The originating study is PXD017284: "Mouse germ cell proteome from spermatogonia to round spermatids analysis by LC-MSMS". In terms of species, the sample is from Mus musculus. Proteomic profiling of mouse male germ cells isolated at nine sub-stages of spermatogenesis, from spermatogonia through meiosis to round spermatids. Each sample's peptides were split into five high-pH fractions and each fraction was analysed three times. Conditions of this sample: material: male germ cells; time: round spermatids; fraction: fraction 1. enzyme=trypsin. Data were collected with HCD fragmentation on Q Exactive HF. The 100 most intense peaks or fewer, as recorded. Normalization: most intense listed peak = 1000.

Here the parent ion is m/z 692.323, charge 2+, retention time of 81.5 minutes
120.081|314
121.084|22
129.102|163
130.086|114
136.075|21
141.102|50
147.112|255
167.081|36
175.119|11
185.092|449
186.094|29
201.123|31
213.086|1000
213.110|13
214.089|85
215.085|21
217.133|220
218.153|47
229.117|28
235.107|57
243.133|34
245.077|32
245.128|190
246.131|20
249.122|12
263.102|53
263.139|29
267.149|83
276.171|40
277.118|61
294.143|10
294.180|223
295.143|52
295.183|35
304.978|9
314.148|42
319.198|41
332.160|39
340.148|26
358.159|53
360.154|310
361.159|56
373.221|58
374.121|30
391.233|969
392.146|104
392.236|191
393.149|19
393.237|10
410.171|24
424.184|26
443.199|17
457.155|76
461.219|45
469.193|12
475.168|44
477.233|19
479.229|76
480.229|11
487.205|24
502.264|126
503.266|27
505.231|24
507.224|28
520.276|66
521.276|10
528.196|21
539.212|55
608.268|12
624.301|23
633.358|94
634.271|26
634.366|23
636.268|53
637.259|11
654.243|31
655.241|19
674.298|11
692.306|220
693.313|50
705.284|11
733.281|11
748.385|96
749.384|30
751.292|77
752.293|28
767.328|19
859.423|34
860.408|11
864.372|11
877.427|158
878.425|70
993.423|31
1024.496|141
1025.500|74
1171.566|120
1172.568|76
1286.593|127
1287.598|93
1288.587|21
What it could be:
  PDFFEDLEPFK	0.99
Modified residues: none; Explained intensity: 88%; Backbone bonds with an ion: 10 of 10; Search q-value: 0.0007; Organism: Mus musculus; Measured neutral mass: 1382.631 Da; Termini: one end was not made by the enzyme; Order taken from the database: none
Marked peaks: y1 = 147.112 | y2 = 294.180 | y3 = 391.233 | y4 = 520.276 | y5 = 633.358 | y6 = 748.385 | y7 = 877.427 | y8 = 1024.496 | y9 = 1171.566 | y10 = 1286.593 | b2 = 213.086 | b3 = 360.154 | b4 = 507.224 | b5 = 636.268 | b6 = 751.292 | b7 = 864.372 | b8 = 993.423 | y1-H2O = 129.102 | y1-NH3 = 130.086 | y2-H2O = 276.171 | y3-H2O = 373.221 | y4-H2O = 502.264 | y7-H2O = 859.423 | y7-NH3 = 860.408 | b6-H2O = 733.281 | a2 = 185.092 | a3 = 332.160 | a4 = 479.229 | a5 = 608.268 | internal DL-CO = 201.123 | internal PF-CO = 217.133 | internal DL = 229.117 | internal DF-CO = 235.107 | internal LE = 243.133 | internal ED = 245.077 | internal PF = 245.128 | internal FE-CO = 249.122 | internal DF = 263.102 | internal FF-CO = 267.149 | internal FE = 277.118 | internal FF = 295.143 | internal EDL-H2O = 340.148 | internal EDL = 358.159 | internal FED = 392.146 | internal DFF = 410.171 | internal FFE = 424.184 | internal EDLE = 487.205 | internal FEDL = 505.231 | internal DFFE = 539.212 | imm F = 120.081 | imm F 13C = 121.084 | a2 13C = 186.094 | b2 13C = 214.089 | internal PF 13C = 246.131 | y2 13C = 295.183 | b3 13C = 361.159 | y3 13C = 392.236 | internal FED 13C = 393.149 | y3 13C2 = 393.237 | a4 13C = 480.229 | y4-H2O 13C = 503.266 | y4 13C = 521.276 | y5 13C = 634.366 | y6 13C = 749.384 | b6 13C = 752.293 | y7 13C = 878.425 | y8 13C = 1025.500 | y9 13C = 1172.568 | y10 13C = 1287.598